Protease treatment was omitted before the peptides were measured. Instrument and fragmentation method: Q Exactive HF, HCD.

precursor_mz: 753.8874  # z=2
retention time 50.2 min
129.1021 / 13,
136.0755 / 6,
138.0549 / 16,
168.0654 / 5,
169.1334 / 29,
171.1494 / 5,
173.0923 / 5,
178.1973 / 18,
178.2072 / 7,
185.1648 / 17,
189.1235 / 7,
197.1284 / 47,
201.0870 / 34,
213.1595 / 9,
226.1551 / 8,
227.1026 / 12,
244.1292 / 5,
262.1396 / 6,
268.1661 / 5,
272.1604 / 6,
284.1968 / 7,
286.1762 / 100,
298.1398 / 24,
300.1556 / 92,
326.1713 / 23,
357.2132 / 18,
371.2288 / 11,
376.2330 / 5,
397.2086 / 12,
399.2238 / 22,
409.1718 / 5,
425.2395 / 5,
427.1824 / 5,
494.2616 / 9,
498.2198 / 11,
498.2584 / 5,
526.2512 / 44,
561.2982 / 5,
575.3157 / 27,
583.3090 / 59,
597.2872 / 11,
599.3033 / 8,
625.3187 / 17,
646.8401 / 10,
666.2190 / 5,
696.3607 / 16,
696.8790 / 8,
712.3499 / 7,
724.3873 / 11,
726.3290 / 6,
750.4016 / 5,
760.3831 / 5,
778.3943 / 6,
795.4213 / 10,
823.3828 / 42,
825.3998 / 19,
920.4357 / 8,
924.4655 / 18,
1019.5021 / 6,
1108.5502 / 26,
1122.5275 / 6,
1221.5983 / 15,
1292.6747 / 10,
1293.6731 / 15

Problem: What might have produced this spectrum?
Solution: AEVVPEVAEPEAPVA (99%)

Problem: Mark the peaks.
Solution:
169.1334 int(VP-CO)
173.0923 a2
189.1235 y2
197.1284 int(VP)
201.0870 b2
227.1026 int(PE)
268.1661 y3-H2O
272.1604 a3
286.1762 y3
298.1398 int(AEP)
300.1556 b3
326.1713 int(VPE)
357.2132 y4
371.2288 a4
397.2086 int(PEVA)
399.2238 b4
425.2395 int(EVVP)
427.1824 int(AEPE)
494.2616 int(PEAPV)
526.2512 int(PEVAE)
583.3090 y6
625.3187 b6
712.3499 y7
724.3873 b7
795.4213 b8
924.4655 b9
1108.5502 y11
1221.5983 b12

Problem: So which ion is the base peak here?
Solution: For m/z 286.1762, the assignment is y3: the last 3 residues (PVA), charge 1+.

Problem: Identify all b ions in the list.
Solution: b2, b3, b4, b6, b7, b8, b9 and b12.

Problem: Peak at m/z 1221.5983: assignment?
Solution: The signal at m/z 1221.5983 is annotated b12: the first 12 residues (AEVVPEVAEPEA), charge 1+.

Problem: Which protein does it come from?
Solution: Uncharacterized protein (PHYPA_025712, A0A2K1IQN4), residues 741 to 755; number of other genes with the same peptide: 5.